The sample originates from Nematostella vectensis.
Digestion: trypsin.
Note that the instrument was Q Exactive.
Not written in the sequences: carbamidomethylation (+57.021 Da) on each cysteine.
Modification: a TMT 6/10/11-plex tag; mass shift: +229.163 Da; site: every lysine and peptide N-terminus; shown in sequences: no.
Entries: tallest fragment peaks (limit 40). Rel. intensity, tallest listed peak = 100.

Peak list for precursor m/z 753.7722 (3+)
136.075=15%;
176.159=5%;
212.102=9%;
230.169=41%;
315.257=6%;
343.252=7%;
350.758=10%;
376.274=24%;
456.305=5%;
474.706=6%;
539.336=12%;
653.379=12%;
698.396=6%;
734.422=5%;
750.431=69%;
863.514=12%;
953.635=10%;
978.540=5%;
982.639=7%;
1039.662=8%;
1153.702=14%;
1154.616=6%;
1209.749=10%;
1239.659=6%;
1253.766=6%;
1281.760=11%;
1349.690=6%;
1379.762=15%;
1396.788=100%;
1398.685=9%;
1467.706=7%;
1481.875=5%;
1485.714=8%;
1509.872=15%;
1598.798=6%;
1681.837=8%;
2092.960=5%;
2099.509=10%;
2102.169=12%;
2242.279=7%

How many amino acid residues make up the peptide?
Length: 15 residues.

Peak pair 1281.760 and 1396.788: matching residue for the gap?
Taking the difference yields 115.028, in agreement with aspartate (D), residue mass 115.027.

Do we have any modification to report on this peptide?
No.

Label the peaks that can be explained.
y1 = 376.274, y2 = 539.336, y3 = 653.379, y4 = 750.431, y5 = 863.514, y6 = 978.540, b1 = 343.252, b2++ = 350.758, b4++ = 456.305, b5 = 982.639, b6 = 1039.662, b7 = 1153.702, b9 = 1281.760, b10 = 1396.788, b11 = 1509.872, b10-NH3 = 1379.762, a1 = 315.257, a9 = 1253.766, a11 = 1481.875, internal-PN = 212.102, imm Y = 136.075, tag ion = 230.169

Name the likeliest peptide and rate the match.
IKPNAGNGADLPNYK (confidence 99%)

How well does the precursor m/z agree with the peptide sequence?
Theory gives m/z 753.7737; the error is then -1.9 ppm.

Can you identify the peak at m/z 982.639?
mz=982.639; ion=b5; description=the first 5 residues (IKPNA), charge 1+